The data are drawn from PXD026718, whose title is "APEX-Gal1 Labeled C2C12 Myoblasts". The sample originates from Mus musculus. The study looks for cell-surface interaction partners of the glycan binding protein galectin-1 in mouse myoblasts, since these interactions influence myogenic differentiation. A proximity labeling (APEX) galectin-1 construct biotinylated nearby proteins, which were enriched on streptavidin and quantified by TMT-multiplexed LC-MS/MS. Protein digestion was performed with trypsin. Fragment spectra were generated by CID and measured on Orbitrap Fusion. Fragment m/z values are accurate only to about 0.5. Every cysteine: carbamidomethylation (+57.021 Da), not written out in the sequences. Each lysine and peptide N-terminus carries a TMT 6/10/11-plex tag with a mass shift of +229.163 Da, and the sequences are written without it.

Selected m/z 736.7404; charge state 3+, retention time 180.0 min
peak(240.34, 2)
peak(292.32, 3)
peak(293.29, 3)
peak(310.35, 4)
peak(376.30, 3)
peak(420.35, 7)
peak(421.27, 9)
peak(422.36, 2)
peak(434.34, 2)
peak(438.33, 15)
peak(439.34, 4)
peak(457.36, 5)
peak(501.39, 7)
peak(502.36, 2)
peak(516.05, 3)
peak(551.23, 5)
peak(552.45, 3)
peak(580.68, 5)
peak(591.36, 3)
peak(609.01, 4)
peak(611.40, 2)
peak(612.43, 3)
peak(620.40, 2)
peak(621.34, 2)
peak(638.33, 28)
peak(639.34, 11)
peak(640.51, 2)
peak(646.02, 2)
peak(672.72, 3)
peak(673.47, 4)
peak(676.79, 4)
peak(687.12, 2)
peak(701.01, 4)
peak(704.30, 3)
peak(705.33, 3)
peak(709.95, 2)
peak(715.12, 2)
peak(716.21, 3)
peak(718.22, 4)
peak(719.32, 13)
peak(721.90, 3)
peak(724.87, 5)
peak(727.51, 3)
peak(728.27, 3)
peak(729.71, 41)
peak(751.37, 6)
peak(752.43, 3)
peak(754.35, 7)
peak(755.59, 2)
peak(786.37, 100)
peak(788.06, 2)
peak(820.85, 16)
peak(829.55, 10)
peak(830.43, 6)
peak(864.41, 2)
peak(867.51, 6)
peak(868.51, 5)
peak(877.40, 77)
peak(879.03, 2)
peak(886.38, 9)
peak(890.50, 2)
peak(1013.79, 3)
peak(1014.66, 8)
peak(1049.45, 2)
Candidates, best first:
1. GLTPGVIYEGQLISIQQY (99%)
Molecular formula: C99[13C]4H163N22[15N]O30; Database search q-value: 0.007; Protein match: Fibronectin (Fn1, P11276); Neutral mass: 2207.199 Da
Fragment ions:
421.27,y(3)-NH3
422.36,y(3)-NH3 13C
438.33,y(3)
439.34,y(3) 13C
501.39,b(3)
502.36,b(3) 13C
551.23,y(4)
609.01,b(10)(2+)
638.33,y(5)
639.34,y(5) 13C
729.71,b(12)(2+)
751.37,y(6)
752.43,y(6) 13C
754.35,b(6)
786.37,b(13)(2+)
820.85,b(14)-H2O(2+) or b(14)-NH3(2+)
829.55,b(14)(2+)
867.51,b(7)
868.51,b(7) 13C
877.40,b(15)-H2O(2+)
886.38,b(15)(2+)
1049.45,y(9)